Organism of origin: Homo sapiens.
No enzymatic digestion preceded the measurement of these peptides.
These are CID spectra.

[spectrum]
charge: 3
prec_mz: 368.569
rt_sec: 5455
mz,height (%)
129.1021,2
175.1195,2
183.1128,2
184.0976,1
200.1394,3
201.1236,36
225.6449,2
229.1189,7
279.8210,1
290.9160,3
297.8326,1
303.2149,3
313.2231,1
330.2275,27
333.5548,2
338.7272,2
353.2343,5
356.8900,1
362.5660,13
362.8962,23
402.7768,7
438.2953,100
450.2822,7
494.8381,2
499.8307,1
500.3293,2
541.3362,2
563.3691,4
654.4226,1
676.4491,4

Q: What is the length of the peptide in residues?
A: Peptide length = 9 residues.

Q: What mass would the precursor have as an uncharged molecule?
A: 1102.685 Da, which is the difference m/z − 1.00728 multiplied by 3.

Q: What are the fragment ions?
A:
175.1195,y1+
200.1394,int(AK)
201.1236,a2+
225.6449,y3++
229.1189,b2+
303.2149,y2+
313.2231,int(LAK)
330.2275,y8+++
338.7272,y5++
362.5660,precursor-H2O+++
362.8962,precursor-NH3+++
402.7768,y6++
438.2953,y7++
450.2822,y3+
494.8381,y8++
541.3362,b5+
563.3691,y4+
654.4226,b6+
676.4491,y5+

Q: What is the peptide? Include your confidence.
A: DLAKIIFKR
How sure: 99%
Lower-ranked matches: none